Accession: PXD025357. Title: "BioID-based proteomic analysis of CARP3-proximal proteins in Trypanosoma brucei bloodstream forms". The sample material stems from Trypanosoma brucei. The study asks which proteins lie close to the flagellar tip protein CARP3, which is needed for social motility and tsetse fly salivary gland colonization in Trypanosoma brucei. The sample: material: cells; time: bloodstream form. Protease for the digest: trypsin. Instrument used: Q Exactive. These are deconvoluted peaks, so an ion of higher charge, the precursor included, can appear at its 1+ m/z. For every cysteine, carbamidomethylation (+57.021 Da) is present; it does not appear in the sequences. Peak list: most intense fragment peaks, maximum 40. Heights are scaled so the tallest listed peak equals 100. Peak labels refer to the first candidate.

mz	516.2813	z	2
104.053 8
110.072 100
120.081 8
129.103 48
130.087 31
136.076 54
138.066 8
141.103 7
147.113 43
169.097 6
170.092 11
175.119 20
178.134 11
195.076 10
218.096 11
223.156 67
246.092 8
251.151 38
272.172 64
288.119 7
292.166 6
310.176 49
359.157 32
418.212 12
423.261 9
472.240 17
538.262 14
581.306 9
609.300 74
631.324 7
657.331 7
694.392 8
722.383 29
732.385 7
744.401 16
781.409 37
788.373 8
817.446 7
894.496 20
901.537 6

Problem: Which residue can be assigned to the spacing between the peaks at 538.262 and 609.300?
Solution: The gap comes to 71.038. The residue that fits is alanine (A), residue mass 71.037.

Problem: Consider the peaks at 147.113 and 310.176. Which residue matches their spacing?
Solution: A gap of 163.063 fits tyrosine (Y), residue mass 163.063.

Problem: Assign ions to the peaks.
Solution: imm H at 110.072, y1-H2O at 129.103, y1-NH3 at 130.087, imm Y at 136.076, y1 at 147.113, a2 at 223.156, b2 at 251.151, internal DTA at 288.119, y2-H2O at 292.166, y2 at 310.176, internal DTAA at 359.157, y3 at 423.261, b5 at 538.262, a6 at 581.306, b6 at 609.300, a7 at 694.392, b7 at 722.383, y7 at 781.409, y8 at 894.496

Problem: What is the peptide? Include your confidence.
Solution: {"HIDTAAIYK": "near certain, 99%"}

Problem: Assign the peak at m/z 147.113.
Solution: At m/z 147.113 the ion is y1, which denotes the last residue (K), charge 1+.